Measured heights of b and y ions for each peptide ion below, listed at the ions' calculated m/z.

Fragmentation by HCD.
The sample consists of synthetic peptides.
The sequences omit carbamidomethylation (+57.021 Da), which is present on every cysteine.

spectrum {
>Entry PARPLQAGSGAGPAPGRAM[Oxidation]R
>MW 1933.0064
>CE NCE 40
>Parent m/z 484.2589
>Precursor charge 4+
169.097:27 [b2],175.119:64 [y1],211.629:8 [b4 2+],268.171:25 [b5 2+],
291.157:7 [y8 3+],310.164:5 [y9 3+],325.198:45 [b3],332.200:100 [b6 2+],
352.187:20 [y6 2+],367.719:26 [b7 2+],387.706:23 [y7 2+],396.230:9 [b8 2+],
436.232:38 [y8 2+],439.746:8 [b9 2+],464.743:62 [y9 2+],468.257:55 [b10 2+],
500.261:28 [y10 2+],528.772:39 [y11 2+],535.335:100 [b5],572.288:30 [y12 2+],
600.799:46 [y13 2+],612.992:17 [y19 3+],636.317:23 [y14 2+],663.394:74 [b6],
693.368:12 [b16 2+],734.431:12 [b7],791.452:25 [b8],935.506:6 [b10]
}

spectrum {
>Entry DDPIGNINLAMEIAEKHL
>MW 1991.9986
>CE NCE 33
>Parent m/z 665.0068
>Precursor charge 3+
132.102:39 [y1],231.061:38 [b2],269.161:56 [y2],299.171:9 [y5 2+],
328.114:47 [b3],355.713:9 [y6 2+],397.256:18 [y3],420.235:2 [y7 2+],
485.755:11 [y8 2+],498.219:5 [b5],521.273:11 [y9 2+],526.298:17 [y4],
577.816:7 [y10 2+],597.336:43 [y5],634.837:19 [y11 2+],691.379:19 [y12 2+],
710.420:30 [y6],748.401:11 [y13 2+],776.911:100 [y14 2+],833.453:33 [y15 2+],
839.462:28 [y7],881.980:28 [y16 2+],970.503:31 [y8],1041.540:32 [y9],
1154.624:10 [y10],1268.667:11 [y11]
}

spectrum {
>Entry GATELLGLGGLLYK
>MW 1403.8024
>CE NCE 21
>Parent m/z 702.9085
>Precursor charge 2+
147.113:12 [y1],230.114:5 [b3],310.176:18 [y2],359.156:10 [b4],
423.260:10 [y3],472.240:27 [b5],536.344:4 [y4],585.324:40 [b6],
588.355:4 [y11 2+],593.366:17 [y5],638.879:9 [y12 2+],642.346:13 [b7],
650.387:49 [y6],674.398:3 [y13 2+],755.430:21 [b8],763.471:18 [y7],
812.451:7 [b9],820.493:100 [y8],869.473:3 [b10],933.577:40 [y9],
982.557:4 [b11],1046.661:15 [y10],1095.641:7 [b12],1175.703:3 [y11],
1258.704:7 [b13]
}

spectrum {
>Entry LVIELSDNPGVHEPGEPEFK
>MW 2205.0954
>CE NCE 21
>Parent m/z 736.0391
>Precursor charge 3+
147.113:1 [y1],213.160:100 [b2],294.181:6 [y2],326.244:26 [b3],
402.200:1 [y7 2+],455.286:37 [b4],520.277:8 [y4],535.251:3 [y9 2+],
568.370:17 [b5],584.785:1 [y10 2+],613.296:1 [y11 2+],637.841:1 [b12 2+],
649.319:1 [y5],655.403:5 [b6],661.822:13 [y12 2+],702.362:2 [b13 2+],
718.844:14 [y13 2+],770.429:2 [b7],776.357:21 [y14 2+],803.393:8 [y7],
819.873:74 [y15 2+],843.920:1 [b16 2+],876.415:67 [y16 2+],884.472:2 [b8],
932.436:7 [y8],940.937:57 [y17 2+],956.968:1 [b18 2+],997.479:81 [y18 2+],
1047.013:3 [y19 2+],1069.495:2 [y9],1322.638:2 [y12]
}

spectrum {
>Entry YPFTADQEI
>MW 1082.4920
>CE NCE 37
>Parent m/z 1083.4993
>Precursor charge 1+
132.102:16 [y1],261.123:100 [b2],408.192:44 [b3],509.239:35 [b4],
695.304:19 [b6]
}

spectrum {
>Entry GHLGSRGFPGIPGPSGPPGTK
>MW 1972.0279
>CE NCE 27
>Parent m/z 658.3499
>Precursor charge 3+
147.113:6 [y1],195.088:15 [b2],308.172:6 [b3],370.701:19 [y8 2+],
399.211:3 [y9 2+],406.712:4 [b8 2+],447.738:100 [y10 2+],483.749:29 [b10 2+],
499.287:5 [y5],504.280:1 [y11 2+],540.291:39 [b11 2+],556.309:4 [y6],
588.817:2 [b12 2+],617.328:4 [b13 2+],643.341:5 [y7],740.394:13 [y8],
786.408:1 [b17 2+],797.415:20 [y9],804.928:2 [y17 2+],812.416:7 [b8],
833.439:12 [y18 2+],889.981:17 [y19 2+],894.468:61 [y10],966.490:19 [b10],
1079.574:53 [b11],1233.649:3 [b13]
}

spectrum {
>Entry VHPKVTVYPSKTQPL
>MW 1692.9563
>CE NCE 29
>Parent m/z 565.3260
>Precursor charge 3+
132.102:2 [y1],229.155:53 [y2],237.135:100 [b2],281.179:1 [b5 2+],
331.703:1 [b6 2+],357.213:3 [y3],381.237:4 [b7 2+],385.724:48 [y7 2+],
458.261:2 [y4],462.282:2 [b4],462.769:7 [b8 2+],467.256:12 [y8 2+],
561.351:4 [b5],586.356:4 [y5],662.398:6 [b6],669.382:1 [b12 2+],
673.388:12 [y6],680.895:2 [y12 2+],729.422:31 [y13 2+],733.412:5 [b13 2+],
761.467:12 [b7],770.441:81 [y7],924.530:10 [b8],933.504:17 [y8],
1032.572:2 [y9],1133.620:4 [y10],1232.688:4 [y11]
}

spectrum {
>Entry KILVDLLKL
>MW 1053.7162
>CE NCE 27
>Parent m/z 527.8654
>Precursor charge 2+
242.186:24 [b2],260.197:46 [y2],355.270:12 [b3],373.281:5 [y3],
454.339:10 [b4],462.318:6 [b8 2+],486.365:13 [y4],569.366:17 [b5],
601.392:16 [y5],682.450:24 [b6],700.460:22 [y6],795.534:100 [b7],
813.544:97 [y7],923.629:10 [b8],926.628:50 [y8]
}

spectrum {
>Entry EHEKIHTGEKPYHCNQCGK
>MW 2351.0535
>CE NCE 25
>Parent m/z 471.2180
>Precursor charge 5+
147.113:8 [y1],204.134:19 [y2],267.109:21 [b2],364.165:52 [y3],
383.652:42 [y6 2+],388.496:73 [y9 3+],397.204:7 [b10 3+],452.182:14 [y7 2+],
466.733:29 [b8 2+],492.223:19 [y4],493.215:10 [y12 3+],526.898:35 [y13 3+],
529.595:34 [b13 3+],531.254:27 [b9 2+],572.584:16 [y14 3+],582.240:100 [y9 2+],
595.302:13 [b10 2+],606.266:10 [y5],620.953:33 [b15 3+],663.639:11 [b16 3+],
766.297:9 [y6]
}

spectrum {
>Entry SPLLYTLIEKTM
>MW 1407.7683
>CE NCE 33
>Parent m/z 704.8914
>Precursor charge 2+
150.058:10 [y1],185.092:41 [b2],251.106:21 [y2],298.176:100 [b3],
379.201:29 [y3],411.260:37 [b4],418.233:1 [y7 2+],508.244:20 [y4],
556.307:4 [y9 2+],574.324:10 [b5],621.328:13 [y5],630.366:2 [b11 2+],
661.375:3 [y11 2+],675.371:5 [b6],734.412:7 [y6],788.455:5 [b7],
835.459:14 [y7],901.539:3 [b8],998.523:22 [y8],1030.582:2 [b9],
1111.607:11 [y9],1224.691:5 [y10],1259.725:1 [b11]
}

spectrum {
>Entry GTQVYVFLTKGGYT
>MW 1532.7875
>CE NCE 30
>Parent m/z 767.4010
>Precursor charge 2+
120.066:23 [y1],159.076:11 [b2],283.129:12 [y2],287.135:100 [b3],
386.203:71 [b4],525.267:70 [y5],549.267:25 [b5],624.337:9 [y11 2+],
626.314:74 [y6],648.335:14 [b6],739.398:63 [y7],795.404:7 [b7],
886.467:97 [y8],985.535:65 [y9],1148.599:68 [y10],1247.667:19 [y11],
1251.673:18 [b12]
}

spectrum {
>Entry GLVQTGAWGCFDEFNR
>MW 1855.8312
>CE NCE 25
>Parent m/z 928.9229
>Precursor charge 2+
171.113:9 [b2],175.119:4 [y1],270.181:18 [b3],289.162:7 [y2],
398.240:10 [b4],436.230:11 [y3],499.287:17 [b5],556.309:5 [b6],
565.273:13 [y4],615.753:4 [y9 2+],627.346:16 [b7],679.783:1 [y11 2+],
680.300:11 [y5],730.307:9 [y12 2+],794.336:31 [y13 2+],813.425:17 [b8],
827.368:14 [y6],843.870:18 [y14 2+],870.447:4 [b9],900.412:3 [y15 2+],
987.399:18 [y7],1030.477:3 [b10],1044.420:100 [y8],1177.546:3 [b11],
1230.500:76 [y9],1292.573:2 [b12],1301.537:25 [y10],1358.558:73 [y11],
1421.615:2 [b13],1459.606:61 [y12],1568.684:1 [b14],1587.665:16 [y13]
}

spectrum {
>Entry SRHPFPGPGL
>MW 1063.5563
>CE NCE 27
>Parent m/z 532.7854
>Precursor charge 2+
132.102:1 [y1],189.123:1 [y2],244.140:8 [b2],286.176:32 [y3],
313.164:5 [b5 2+],343.198:8 [y4],361.690:3 [b6 2+],381.199:22 [b3],
390.201:6 [b7 2+],438.727:5 [b8 2+],440.250:100 [y5],467.238:17 [b9 2+],
478.252:3 [b4],489.269:1 [y9 2+],587.319:5 [y6],625.320:100 [b5],
684.372:11 [y7],722.373:4 [b6],779.395:25 [b7],821.430:4 [y8],
933.469:1 [b9]
}

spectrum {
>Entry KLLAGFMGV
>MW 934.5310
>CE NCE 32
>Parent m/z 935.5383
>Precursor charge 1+
242.186:7 [b2],306.148:19 [y3],355.270:31 [b3],426.307:61 [b4],
453.217:5 [y4],483.329:26 [b5],581.275:10 [y6],630.397:100 [b6],
694.359:19 [y7],761.438:83 [b7],818.459:20 [b8]
}